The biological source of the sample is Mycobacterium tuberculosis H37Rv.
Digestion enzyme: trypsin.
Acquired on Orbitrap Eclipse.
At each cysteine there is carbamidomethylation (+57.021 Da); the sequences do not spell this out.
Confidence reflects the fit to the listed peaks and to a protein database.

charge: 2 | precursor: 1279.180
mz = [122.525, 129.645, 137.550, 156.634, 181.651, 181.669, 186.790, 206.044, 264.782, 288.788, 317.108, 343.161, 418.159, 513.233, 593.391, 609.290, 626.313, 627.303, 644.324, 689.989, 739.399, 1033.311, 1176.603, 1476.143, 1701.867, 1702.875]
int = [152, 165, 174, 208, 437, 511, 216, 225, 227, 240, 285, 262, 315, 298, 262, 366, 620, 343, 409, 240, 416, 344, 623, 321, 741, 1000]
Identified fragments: 1176.603 [y(10)+] | 1701.867 [y(15)+] | 418.159 [b(4)+] | 644.324 [b(6)+ +LL] | 513.233 [b(5)-H2O+] | 626.313 [b(6)-H2O+] | 627.303 [b(6)-NH3+] | 739.399 [b(7)-H2O+] | 317.108 [int. SND] | 343.161 [int. NDL] | 1702.875 [y(15)+ M+1]
Assignment: TSNDLLLVPSIVEPSNFLENISR
Certainty: tentative, 60%
Precursor neutral mass: 2556.345 Da